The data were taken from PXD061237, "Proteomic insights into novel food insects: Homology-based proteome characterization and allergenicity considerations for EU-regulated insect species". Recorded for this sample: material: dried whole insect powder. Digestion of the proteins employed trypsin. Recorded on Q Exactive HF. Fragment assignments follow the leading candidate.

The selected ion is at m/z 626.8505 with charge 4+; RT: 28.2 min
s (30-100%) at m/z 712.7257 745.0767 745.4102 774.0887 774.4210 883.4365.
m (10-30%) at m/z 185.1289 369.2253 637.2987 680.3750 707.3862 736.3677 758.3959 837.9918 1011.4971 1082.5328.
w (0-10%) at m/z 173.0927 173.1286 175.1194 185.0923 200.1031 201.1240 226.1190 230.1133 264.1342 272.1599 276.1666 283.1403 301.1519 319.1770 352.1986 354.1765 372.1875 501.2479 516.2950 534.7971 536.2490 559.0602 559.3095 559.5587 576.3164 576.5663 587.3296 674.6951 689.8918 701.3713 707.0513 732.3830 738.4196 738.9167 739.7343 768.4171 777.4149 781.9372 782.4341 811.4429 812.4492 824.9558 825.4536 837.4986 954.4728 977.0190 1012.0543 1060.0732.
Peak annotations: {"y(1)": 175.1194, "b(2)": 185.1289, "b(3)": 272.1599, "y(3)-NH3": 352.1986, "y(3)": 369.2253, "y(4)": 516.2950, "y(20)(4+)": 559.0602, "internal PHRPA": 559.3095, "y(5)": 587.3296, "y(18)(3+)": 680.3750, "y(6)": 701.3713, "b(20)(3+)": 712.7257, "y(13)-NH3(2+)": 732.3830, "b(21)(3+)": 745.0767, "b(21)(3+) 13C": 745.4102, "y(7)": 758.3959, "y(21)(3+)": 774.0887, "y(21)(3+) 13C": 774.4210, "b(22)(3+)": 777.4149, "y(15)(2+)": 824.9558, "y(15)(2+) 13C": 825.4536, "b(20)-NH3(2+)": 1060.0732}
Top hit: ALSPPPHRPAIRPQLDGNAFPPR (prob. 0.99)
Chemical formula: C113H178N36O29
Mass error: +6.7 ppm
Intensity explained: 59%
Backbone bonds with an ion: 11 of 22
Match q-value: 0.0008
Source protein: Myosin heavy chain isoform L (Mhc, A0A1B1NJ80)
Residues: 1939-1961